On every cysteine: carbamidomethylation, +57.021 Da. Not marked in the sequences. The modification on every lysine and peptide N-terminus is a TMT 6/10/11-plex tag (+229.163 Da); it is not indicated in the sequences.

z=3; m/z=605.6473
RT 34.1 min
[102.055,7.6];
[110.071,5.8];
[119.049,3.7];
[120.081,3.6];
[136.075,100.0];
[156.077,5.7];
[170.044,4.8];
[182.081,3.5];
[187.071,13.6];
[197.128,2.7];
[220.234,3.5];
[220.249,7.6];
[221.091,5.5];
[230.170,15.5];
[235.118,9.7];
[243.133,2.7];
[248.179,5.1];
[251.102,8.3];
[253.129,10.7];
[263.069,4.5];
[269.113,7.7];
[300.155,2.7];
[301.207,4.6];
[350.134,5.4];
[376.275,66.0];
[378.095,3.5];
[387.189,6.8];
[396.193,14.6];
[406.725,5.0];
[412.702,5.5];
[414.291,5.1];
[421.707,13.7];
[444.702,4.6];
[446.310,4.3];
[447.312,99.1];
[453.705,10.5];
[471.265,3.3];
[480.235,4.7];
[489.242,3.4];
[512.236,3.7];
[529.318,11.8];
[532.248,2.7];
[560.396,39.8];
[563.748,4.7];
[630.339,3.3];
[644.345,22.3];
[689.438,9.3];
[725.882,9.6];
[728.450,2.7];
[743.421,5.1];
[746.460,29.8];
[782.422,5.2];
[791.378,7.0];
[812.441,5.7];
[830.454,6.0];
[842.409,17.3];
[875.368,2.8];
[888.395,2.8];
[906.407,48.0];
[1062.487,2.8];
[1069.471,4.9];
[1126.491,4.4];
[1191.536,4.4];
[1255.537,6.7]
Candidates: {"ALDDM(ox)DYGELAK": "99%"}
Calculated mass: 1813.9174 Da
Mass error: +1.5 ppm
Share of listed intensity explained: 73%
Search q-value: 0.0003
Observed mass: 1813.920 Da
Fragment assignments: [(102.06, "immonium E"), (136.08, "immonium Y"), (187.07, "internal-GE"), (221.09, "internal-YG"), (230.17, "whole tag"), (243.13, "internal-EL"), (263.07, "internal-DM(ox)"), (300.16, "internal-GEL"), (301.21, "b1"), (350.13, "internal-YGE"), (376.28, "y1"), (378.10, "internal-DDM(ox)"), (414.29, "b2"), (447.31, "y2"), (529.32, "b3"), (560.40, "y3"), (644.35, "b4"), (689.44, "y4"), (728.45, "y5-H2O"), (746.46, "y5"), (791.38, "b5"), (842.41, "b6-CH4SO"), (888.40, "b6-H2O"), (906.41, "b6"), (1062.49, "b8-CH4SO"), (1069.47, "b7"), (1126.49, "b8"), (1191.54, "b9-CH4SO"), (1255.54, "b9")]

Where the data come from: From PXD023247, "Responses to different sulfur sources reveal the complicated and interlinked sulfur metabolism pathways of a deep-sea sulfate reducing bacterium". Source species: Oceanidesulfovibrio marinus. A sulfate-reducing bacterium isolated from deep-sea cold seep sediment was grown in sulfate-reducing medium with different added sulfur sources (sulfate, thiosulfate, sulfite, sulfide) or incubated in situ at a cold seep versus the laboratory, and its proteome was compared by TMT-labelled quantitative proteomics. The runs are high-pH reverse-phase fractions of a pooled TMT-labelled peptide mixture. Recorded for this sample: run type: fraction series; strain: CS1; material: cells. Protease used: trypsin. The fragmentation method was HCD, and the measurements were made on Q Exactive Plus.